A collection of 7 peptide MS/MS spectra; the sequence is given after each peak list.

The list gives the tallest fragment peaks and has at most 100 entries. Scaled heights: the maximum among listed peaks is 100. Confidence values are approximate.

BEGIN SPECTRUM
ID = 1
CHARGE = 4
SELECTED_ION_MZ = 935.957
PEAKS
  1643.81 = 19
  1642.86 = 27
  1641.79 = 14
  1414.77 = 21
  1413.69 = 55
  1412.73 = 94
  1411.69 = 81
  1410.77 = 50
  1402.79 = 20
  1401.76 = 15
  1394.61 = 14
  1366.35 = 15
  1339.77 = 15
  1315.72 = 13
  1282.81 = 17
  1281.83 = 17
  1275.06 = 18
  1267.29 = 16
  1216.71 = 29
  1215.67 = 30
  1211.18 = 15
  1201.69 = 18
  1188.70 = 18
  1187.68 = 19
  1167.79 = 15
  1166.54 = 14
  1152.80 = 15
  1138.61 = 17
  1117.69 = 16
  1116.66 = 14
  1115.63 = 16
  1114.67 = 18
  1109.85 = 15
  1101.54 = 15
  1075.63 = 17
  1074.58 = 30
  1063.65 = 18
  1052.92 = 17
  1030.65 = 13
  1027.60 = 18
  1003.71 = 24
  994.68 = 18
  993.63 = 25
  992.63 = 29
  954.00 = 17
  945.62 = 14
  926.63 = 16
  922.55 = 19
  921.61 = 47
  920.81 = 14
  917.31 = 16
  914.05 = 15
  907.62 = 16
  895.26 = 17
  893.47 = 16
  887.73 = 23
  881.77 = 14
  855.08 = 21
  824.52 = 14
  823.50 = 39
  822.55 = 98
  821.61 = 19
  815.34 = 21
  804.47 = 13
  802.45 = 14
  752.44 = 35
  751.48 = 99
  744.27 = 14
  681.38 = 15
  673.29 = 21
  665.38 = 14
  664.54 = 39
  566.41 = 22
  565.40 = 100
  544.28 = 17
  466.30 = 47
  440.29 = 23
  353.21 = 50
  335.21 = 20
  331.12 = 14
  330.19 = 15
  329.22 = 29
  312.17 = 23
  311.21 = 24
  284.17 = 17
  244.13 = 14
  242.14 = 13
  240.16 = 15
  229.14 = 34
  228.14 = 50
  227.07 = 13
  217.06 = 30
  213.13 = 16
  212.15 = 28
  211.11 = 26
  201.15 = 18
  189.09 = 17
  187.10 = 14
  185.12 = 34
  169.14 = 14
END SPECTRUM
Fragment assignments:
185.12	y1
353.21	y3
466.30	y4
565.40	y5
664.54	y6
751.48	y7
822.55	y8
921.61	y9
992.63	y10
1063.65	y11
217.06	b2
954.00	b17^2+
1275.06	b23^2+
1339.77	b24^2+
1410.77	b26^2+
335.21	y3-H2O
804.47	y8-H2O
1201.69	b22-H2O^2+
1401.76	b26-H2O^2+
189.09	a2
917.31	b9-H2O or b25^3+
1003.71	b18^2+ or y28^3+
566.41	y5 isotope
665.38	y6 isotope
752.44	y7 isotope
823.50	y8 isotope
922.55	y9 isotope
Ranked matches:
1) SENNSSNSDIVHVEK[Label:13C(6)15N(2)]EEVPEGMEEAAVASVVLPAR[Label:13C(6)15N(4)] [99%]
Matched intensity: 38%
Source protein: Bcl-2-like protein 13 (BCL2L13, Q9BXK5)
Measured neutral mass: 3739.799 Da

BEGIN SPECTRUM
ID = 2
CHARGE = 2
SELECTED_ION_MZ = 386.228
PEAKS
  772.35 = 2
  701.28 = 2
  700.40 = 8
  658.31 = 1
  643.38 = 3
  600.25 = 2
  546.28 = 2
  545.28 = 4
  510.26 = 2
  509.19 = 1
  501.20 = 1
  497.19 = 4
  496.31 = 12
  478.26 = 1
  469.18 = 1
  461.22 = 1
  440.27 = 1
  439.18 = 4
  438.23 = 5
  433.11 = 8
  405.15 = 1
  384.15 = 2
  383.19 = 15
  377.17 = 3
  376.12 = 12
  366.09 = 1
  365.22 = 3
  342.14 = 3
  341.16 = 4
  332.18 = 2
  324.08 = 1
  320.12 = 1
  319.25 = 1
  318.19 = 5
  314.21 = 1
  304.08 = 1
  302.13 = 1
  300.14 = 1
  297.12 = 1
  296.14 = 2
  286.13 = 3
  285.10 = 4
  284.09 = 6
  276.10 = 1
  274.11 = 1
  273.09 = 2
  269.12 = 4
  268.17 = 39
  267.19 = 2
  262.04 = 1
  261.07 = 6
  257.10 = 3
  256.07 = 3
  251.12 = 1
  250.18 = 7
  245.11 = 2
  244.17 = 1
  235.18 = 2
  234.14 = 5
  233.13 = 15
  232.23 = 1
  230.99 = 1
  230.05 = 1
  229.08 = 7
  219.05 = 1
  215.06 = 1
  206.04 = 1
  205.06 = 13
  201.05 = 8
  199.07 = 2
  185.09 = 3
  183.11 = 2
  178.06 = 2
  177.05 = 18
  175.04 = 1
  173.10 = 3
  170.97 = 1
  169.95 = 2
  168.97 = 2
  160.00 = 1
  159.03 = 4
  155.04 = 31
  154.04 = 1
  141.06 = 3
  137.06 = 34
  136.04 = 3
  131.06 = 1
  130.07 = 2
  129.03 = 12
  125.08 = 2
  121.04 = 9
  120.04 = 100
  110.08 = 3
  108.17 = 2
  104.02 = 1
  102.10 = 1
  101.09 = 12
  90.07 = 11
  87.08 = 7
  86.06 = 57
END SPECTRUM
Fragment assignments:
155.04	y1
268.17	y2
383.19	y3
496.31	y4
643.38	y5
700.40	y6
129.03	b2
137.06	y1-H2O
250.18	y2-H2O
365.22	y3-H2O
101.09	a2
86.06	Imm-L/I
120.04	Imm-F
384.15	y3 isotope
497.19	y4 isotope
701.28	y6 isotope
Ranked matches:
1) AGFLDLK[Label:13C(6)15N(2)] [99%]
Matched intensity: 56%
Source protein: Talin-1 (TLN1, Q9Y490)
Measured neutral mass: 770.441 Da

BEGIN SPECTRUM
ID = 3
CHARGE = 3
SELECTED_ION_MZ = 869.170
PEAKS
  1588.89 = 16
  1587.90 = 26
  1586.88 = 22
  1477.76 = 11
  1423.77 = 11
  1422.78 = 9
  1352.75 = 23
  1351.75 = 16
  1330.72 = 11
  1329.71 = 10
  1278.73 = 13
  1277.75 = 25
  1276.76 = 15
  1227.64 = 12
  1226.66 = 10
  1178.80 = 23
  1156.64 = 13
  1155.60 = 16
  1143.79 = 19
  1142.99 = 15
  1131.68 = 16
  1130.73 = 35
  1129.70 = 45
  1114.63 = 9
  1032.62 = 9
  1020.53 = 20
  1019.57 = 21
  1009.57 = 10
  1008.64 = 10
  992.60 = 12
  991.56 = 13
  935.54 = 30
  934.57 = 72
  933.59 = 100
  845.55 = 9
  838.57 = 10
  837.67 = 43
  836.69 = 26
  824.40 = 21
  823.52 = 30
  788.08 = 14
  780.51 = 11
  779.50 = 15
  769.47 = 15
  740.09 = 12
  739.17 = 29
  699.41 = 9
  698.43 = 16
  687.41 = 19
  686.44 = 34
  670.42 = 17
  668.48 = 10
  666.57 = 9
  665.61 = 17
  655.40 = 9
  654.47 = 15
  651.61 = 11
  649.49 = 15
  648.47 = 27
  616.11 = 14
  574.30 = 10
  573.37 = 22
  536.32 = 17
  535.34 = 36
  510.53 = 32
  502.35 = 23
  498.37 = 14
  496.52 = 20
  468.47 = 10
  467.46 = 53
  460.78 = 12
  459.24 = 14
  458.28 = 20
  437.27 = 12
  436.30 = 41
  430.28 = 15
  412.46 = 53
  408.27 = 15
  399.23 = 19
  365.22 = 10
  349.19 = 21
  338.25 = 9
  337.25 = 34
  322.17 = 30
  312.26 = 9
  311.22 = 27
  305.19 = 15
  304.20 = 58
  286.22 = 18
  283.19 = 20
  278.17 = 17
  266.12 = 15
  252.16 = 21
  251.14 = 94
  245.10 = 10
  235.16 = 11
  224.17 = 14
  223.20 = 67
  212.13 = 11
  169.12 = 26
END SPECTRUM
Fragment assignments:
286.22	y2
399.23	y3
498.37	y4
668.48	y6
933.59	y9
467.46	y9^2+
1032.62	y10
1129.70	y11
1276.76	y12
1586.88	y16
1142.99	y23^2+
251.14	b2
322.17	b3
573.37	b6
686.44	b7
823.52	b8
412.46	b8^2+
460.78	b9^2+
1019.57	b10
510.53	b10^2+
616.11	b13^2+
1329.71	b14
665.61	b14^2+
739.17	b15^2+
304.20	b3-H2O
223.20	a2
991.56	a10
574.30	b6 isotope
687.41	b7 isotope
824.40	b8 isotope
934.57	y9 isotope
1130.73	y11 isotope
1587.90	y16 isotope
Ranked matches:
1) HLAPPGLHPVPGGVFPVPPAAVVLMK[Label:13C(6)15N(2)] [99%]
Matched intensity: 48%
Source protein: Cleavage stimulation factor subunit 3 (CSTF3, Q12996)
Measured neutral mass: 2604.488 Da

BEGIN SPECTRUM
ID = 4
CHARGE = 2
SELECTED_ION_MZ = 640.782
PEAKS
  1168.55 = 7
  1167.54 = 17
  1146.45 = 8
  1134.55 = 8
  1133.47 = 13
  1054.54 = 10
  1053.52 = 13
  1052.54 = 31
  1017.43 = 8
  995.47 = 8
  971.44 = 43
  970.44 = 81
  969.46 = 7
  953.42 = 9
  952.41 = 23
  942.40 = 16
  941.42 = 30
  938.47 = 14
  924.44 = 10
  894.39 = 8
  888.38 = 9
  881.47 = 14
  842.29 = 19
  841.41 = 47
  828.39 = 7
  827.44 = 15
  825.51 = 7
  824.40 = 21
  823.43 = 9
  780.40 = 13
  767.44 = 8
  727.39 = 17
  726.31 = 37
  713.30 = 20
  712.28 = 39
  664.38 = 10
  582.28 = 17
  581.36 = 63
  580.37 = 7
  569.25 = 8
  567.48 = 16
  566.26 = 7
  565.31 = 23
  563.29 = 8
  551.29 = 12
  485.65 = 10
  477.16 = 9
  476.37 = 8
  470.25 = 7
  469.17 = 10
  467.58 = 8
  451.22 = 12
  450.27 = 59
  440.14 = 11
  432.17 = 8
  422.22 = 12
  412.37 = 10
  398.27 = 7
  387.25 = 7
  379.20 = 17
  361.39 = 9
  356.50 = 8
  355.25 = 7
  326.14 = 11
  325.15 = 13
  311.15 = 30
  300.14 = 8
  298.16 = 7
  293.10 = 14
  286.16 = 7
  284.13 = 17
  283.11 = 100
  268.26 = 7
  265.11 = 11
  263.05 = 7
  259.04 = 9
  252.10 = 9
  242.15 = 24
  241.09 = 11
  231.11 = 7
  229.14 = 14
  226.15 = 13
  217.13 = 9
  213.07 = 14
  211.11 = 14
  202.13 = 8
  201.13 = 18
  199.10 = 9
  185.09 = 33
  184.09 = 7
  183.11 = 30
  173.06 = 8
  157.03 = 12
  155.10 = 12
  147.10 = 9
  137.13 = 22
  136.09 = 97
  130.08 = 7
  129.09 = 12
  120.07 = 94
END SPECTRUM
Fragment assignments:
185.09	y1
242.15	y2
379.20	y3
450.27	y4
565.31	y5
712.28	y6
841.41	y7
970.44	y8
1133.47	y9
567.48	y9^2+
311.15	b2
440.14	b3
569.25	b4
823.43	y7-H2O
824.40	y7-NH3
952.41	y8-H2O
293.10	b2-H2O
422.22	b3-H2O
551.29	b4-H2O
283.11	a2 or y5^2+
136.09	Imm-Y
451.22	y4 isotope
566.26	y5 isotope
713.30	y6 isotope
825.51	y7-NH3 isotope
842.29	y7 isotope
971.44	y8 isotope
1134.55	y9 isotope
Ranked matches:
1) FYEEFDAHGR[Label:13C(6)15N(4)] [99%]
Matched intensity: 45%
Source protein: General transcription and DNA repair factor IIH helicase subunit XPD (ERCC2, P18074)
Measured neutral mass: 1279.549 Da

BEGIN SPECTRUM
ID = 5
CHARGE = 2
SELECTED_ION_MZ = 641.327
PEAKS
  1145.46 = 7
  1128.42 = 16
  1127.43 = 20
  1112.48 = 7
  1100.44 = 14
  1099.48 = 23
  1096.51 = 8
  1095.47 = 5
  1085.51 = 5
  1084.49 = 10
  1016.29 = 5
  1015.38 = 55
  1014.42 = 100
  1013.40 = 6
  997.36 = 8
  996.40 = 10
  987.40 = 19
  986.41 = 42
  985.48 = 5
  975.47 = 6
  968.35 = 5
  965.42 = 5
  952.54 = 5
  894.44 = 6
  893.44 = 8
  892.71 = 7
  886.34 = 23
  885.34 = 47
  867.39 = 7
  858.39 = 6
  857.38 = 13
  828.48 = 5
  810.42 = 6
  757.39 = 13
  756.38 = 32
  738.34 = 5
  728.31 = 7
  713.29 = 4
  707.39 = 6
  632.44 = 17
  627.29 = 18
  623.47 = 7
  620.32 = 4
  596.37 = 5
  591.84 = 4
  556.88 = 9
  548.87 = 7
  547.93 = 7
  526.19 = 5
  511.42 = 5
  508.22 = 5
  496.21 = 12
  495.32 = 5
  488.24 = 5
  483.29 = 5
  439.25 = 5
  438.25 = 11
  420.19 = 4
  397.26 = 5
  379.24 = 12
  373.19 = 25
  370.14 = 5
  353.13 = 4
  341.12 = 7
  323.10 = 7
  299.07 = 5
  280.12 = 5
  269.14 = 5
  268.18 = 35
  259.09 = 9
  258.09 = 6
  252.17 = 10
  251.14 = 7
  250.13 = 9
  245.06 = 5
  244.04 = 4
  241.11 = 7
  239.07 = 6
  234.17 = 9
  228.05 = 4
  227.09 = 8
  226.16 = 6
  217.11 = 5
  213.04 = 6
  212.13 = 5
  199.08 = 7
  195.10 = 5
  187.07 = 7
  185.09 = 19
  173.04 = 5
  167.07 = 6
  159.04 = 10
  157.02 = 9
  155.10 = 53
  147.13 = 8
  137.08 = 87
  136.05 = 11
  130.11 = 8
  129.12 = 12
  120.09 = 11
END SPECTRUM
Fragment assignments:
155.10	y1
268.18	y2
397.26	y3
526.19	y4
280.12	b2
496.21	b4
627.29	b5
756.38	b6
885.34	b7
1014.42	b8
1127.43	b9
137.08	y1-H2O
250.13	y2-H2O
379.24	y3-H2O
508.22	y4-H2O
985.48	y8-NH3
738.34	b6-H2O
867.39	b7-H2O
996.40	b8-H2O
252.17	a2
728.31	a6
857.38	a7
986.41	a8
1099.48	a9
632.44	p-H2O^2+
757.39	b6 isotope
886.34	b7 isotope
1015.38	b8 isotope
1128.42	b9 isotope
Ranked matches:
1) R[Label:13C(6)15N(4)]ISEMEEELK[Label:13C(6)15N(2)] [99%]
Matched intensity: 58%
Source protein: Protein phosphatase 1 regulatory subunit 12A (PPP1R12A, O14974)
Measured neutral mass: 1280.639 Da

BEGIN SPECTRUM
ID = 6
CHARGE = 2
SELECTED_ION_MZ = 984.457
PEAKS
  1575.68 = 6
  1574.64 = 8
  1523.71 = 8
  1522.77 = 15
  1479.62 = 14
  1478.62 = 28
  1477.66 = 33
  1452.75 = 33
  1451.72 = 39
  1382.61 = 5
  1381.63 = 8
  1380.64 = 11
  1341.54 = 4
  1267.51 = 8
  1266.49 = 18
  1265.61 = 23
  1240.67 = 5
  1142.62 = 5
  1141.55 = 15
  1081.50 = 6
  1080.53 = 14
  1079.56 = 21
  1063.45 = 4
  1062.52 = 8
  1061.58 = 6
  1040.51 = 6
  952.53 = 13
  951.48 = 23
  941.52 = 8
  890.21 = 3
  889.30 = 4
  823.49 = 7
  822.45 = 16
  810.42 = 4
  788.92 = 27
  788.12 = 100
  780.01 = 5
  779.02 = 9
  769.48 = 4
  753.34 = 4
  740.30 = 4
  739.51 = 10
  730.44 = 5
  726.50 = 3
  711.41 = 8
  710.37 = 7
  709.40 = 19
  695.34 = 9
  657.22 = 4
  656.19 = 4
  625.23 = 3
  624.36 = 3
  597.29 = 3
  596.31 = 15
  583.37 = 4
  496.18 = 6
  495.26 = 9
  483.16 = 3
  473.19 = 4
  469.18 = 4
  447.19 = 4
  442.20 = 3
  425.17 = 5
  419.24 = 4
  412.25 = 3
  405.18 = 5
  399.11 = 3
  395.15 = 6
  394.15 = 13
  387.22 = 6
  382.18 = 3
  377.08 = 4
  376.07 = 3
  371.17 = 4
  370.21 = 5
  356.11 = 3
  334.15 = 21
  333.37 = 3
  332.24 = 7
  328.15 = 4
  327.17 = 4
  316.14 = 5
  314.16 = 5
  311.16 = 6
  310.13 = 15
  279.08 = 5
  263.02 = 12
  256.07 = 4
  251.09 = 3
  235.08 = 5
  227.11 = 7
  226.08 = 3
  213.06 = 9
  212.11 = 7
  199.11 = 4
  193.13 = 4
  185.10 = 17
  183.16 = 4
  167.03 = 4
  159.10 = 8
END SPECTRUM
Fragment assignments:
185.10	y1
332.24	y2
495.26	y3
596.31	y4
709.40	y5
822.45	y6
951.48	y7
1079.56	y8
1265.61	y9
1380.64	y10
1477.66	y11
739.51	y11^2+
1574.64	y12
788.12	y12^2+
279.08	b2
394.15	b3
889.30	b7
167.03	y1-H2O
314.16	y2-H2O
1061.58	y8-H2O
1062.52	y8-NH3
779.02	y12-H2O^2+
376.07	b3-H2O
473.19	b4-H2O
251.09	a2
159.10	Imm-W
597.29	y4 isotope
710.37	y5 isotope
823.49	y6 isotope
952.53	y7 isotope
1063.45	y8-NH3 isotope
1080.53	y8 isotope
1266.49	y9 isotope
1381.63	y10 isotope
1478.62	y11 isotope
1575.68	y12 isotope
Ranked matches:
1) YDDPPDWQEILTYFR[Label:13C(6)15N(4)] [99%]
Matched intensity: 52%
Source protein: ATP-binding cassette sub-family E member 1 (ABCE1, P61221)
Measured neutral mass: 1966.899 Da

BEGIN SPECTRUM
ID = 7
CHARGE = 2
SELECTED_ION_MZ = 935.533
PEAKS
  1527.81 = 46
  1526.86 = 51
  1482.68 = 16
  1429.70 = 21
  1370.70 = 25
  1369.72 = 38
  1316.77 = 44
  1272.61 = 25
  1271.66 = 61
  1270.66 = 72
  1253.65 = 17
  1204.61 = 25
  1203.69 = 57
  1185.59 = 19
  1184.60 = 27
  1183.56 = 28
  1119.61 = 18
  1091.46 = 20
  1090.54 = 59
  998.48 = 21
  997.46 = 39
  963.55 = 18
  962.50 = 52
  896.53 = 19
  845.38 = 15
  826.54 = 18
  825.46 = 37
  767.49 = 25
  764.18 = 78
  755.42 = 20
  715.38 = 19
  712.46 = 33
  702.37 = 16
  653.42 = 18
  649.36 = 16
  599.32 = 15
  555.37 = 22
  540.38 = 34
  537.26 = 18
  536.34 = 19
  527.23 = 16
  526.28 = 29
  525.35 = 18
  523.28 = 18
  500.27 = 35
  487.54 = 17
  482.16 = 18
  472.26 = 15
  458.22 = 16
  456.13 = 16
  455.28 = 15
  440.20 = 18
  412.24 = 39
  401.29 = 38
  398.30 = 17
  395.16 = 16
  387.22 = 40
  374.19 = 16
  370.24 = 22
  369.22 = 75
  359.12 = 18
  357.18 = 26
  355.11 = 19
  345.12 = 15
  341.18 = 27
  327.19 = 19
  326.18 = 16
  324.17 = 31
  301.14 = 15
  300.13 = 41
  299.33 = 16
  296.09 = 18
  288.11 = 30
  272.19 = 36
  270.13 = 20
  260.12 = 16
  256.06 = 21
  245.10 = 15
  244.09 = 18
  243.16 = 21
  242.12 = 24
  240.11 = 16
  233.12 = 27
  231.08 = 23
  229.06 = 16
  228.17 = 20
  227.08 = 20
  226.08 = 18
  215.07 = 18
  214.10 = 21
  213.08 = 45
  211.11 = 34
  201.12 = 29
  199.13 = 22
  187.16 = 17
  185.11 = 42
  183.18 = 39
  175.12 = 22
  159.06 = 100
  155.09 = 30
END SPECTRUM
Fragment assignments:
185.11	y1
398.30	y3
526.28	y4
712.46	y5
825.46	y6
962.50	y7
1090.54	y8
1203.69	y9
1316.77	y10
1429.70	y11
715.38	y11^2+
1526.86	y12
764.18	y12^2+
231.08	b2
213.08	b2-H2O
326.18	b3-H2O
536.34	b5-H2O
649.36	b6-H2O
159.06	Imm-W
826.54	y6 isotope
963.55	y7 isotope
1091.46	y8 isotope
1204.61	y9 isotope
1527.81	y12 isotope
Ranked matches:
1) ETLPLLLQHLWQVNR[Label:13C(6)15N(4)] [99%]
Matched intensity: 32%
Source protein: MMS19 nucleotide excision repair protein homolog (MMS19, Q96T76)
Measured neutral mass: 1869.051 Da

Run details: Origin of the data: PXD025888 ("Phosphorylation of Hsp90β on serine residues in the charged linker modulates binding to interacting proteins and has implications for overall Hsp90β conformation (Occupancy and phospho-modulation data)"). Sample: Homo sapiens. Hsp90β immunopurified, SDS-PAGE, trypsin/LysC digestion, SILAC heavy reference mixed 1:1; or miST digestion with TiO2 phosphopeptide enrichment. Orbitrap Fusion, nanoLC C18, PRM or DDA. Tandem mass spectra were obtained on Orbitrap Fusion. Fragment m/z values are accurate only to about 0.5.